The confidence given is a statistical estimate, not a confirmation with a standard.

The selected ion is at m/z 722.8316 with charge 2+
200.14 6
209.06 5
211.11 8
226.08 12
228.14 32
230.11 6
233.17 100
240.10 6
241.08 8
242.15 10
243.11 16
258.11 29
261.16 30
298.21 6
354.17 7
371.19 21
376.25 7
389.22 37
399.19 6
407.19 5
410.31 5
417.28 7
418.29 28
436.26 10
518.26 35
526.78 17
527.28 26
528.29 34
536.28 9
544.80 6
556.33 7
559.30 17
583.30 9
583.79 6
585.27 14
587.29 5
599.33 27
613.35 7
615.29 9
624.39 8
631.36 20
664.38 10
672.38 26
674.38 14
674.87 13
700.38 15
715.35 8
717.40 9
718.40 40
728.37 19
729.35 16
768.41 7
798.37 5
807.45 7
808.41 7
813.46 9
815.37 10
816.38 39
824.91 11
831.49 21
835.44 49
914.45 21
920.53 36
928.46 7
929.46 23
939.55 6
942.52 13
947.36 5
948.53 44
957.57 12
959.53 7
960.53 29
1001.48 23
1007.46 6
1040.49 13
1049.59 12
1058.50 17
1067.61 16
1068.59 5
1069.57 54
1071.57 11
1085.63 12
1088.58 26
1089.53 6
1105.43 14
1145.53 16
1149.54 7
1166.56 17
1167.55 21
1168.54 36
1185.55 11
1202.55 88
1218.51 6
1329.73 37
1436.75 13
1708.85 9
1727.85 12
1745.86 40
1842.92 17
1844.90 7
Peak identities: 528.29 y4 | 599.33 y5 +A | 728.37 y6 +E | 914.45 y7 +W | 1001.48 y8 +S | 1145.53 y10 +GS | 1202.55 y11 +G | 243.11 b2 +NQ | 226.08 b2-17
Putative peptide: NQGGSSWEAPYSR(+6.02) (prob. 0.98)
PTMs: a heavy SILAC label on R13
Chemical formula: C55[13C]6H87N19O22
Calculated mass: 1443.6474 Da
Mass error: +0.8 ppm
Protein: DBIRD complex subunit ZNF326 (ZNF326, Q5BKZ1)
Residues: 126-138
Taxon: Homo sapiens
Neutral mass: 1443.649 Da
Residues the ladder does not order: N1-Q2, G4-S5, P10-R13

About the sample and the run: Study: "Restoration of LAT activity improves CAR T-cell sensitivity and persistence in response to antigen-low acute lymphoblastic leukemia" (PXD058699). Origin (species): Homo sapiens. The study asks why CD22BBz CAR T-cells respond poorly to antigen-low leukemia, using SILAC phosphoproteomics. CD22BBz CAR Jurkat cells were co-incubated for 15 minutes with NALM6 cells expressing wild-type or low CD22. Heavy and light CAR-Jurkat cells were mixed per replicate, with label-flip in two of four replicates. The protease used was trypsin. Note that the instrument was Q Exactive HF-X. Fragment peaks have been charge-reduced to 1+ wherever their charge could be determined.